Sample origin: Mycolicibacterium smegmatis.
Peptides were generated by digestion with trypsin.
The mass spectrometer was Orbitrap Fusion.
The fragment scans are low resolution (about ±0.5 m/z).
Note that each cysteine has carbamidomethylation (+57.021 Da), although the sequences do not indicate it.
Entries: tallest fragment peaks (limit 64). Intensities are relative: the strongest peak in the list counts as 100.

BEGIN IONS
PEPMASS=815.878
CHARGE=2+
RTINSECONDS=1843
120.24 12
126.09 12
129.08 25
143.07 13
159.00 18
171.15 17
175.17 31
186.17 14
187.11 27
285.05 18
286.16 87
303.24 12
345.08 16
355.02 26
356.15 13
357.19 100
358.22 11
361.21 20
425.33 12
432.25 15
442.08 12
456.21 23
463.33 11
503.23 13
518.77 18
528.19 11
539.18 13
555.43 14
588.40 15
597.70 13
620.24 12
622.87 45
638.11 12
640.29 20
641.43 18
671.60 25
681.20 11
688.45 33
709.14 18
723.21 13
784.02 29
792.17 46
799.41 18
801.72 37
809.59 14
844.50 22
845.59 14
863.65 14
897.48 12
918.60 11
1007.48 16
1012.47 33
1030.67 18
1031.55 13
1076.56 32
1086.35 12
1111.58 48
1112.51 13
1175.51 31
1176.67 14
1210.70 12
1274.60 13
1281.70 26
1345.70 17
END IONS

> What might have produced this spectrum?
* DAVAVVDSSM[+15.9949]HAAGER (99%)

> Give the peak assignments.
b4 357.19
b3 286.16
y10 1076.56
y1 175.17
y11 1175.51
b2 187.11
b5 456.21
b9 844.50
y6 640.29
y3 361.21
a2 159.00
y13 1345.70
y11^2 588.40
y4 432.25
y11+i 1176.67
b6 555.43
b9+i 845.59
y5 503.23
y12 1274.60
y12^2 638.11
b4+i 358.22

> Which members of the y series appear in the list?
y1, y3, y4, y5, y6, y10, y11, y12 and y13.

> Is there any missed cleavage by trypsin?
No missed cleavages.

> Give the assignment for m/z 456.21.
At m/z 456.21: b5, corresponding to the first 5 residues (DAVAV), charge 1+.

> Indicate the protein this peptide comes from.
Hydrogenobyrinate a,c-diamide synthase (cobB, A0QVL6), residues 376 to 391.